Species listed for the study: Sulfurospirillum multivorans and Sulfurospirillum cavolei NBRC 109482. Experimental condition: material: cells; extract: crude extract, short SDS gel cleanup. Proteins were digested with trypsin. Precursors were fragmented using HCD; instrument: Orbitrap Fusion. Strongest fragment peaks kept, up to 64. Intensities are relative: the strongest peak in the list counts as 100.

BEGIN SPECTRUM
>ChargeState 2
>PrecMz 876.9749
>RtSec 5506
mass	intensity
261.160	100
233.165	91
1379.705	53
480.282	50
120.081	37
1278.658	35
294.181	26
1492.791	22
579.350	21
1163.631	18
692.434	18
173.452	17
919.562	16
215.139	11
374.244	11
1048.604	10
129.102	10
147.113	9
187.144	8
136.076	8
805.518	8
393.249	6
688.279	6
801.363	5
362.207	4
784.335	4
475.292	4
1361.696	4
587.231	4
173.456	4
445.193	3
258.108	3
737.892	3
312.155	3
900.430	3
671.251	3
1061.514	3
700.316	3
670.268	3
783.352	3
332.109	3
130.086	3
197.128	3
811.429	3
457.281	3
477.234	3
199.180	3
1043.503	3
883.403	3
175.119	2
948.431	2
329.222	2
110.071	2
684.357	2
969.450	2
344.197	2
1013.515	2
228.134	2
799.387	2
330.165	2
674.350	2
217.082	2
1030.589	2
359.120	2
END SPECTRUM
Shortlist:
1) LFLTDDENLLVSVFK [99%]
Modified residues: none
Intensity explained: 87%
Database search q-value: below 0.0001
Organism: Sulfurospirillum multivorans
Precursor neutral mass: 1751.935 Da
Peak assignments:
| m/z | ion |
|---|---|
| 261.160 | b2 |
| 233.165 | a2 |
| 1379.705 | y12 |
| 480.282 | y4 |
| 120.081 | Imm-F |
| 1278.658 | y11 |
| 294.181 | y2 |
| 1492.791 | y13 |
| 579.350 | y5 |
| 1163.631 | y10 |
| 692.434 | y6 |
| 919.562 | y8 |
| 215.139 | int LT |
| 374.244 | b3 |
| 1048.604 | y9 |
| 129.102 | y1-H2O |
| 147.113 | y1 |
| 187.144 | int LT-CO |
| 805.518 | y7 |
| 393.249 | y3 |
| 362.207 | int FLT |
| 475.292 | b4 |
| 1361.696 | y12-H2O |
| 445.193 | int LTDD |
| 737.892 | y13-H2O++ |
| 312.155 | int LTD-H2O |
| 1061.514 | b9 |
| 332.109 | int TDD |
| 130.086 | y1-NH3 |
| 197.128 | int LT-H2O |
| 811.429 | y14-H2O++ |
| 457.281 | b4-H2O |
| 477.234 | int FLTD |
| 1043.503 | b9-H2O |
| 948.431 | b8 |
| 344.197 | int FLT-H2O |
| 228.134 | int NL |
| 330.165 | int LTD |
| 217.082 | int TD |
| 1030.589 | y9-H2O |
| 359.120 | int DEN |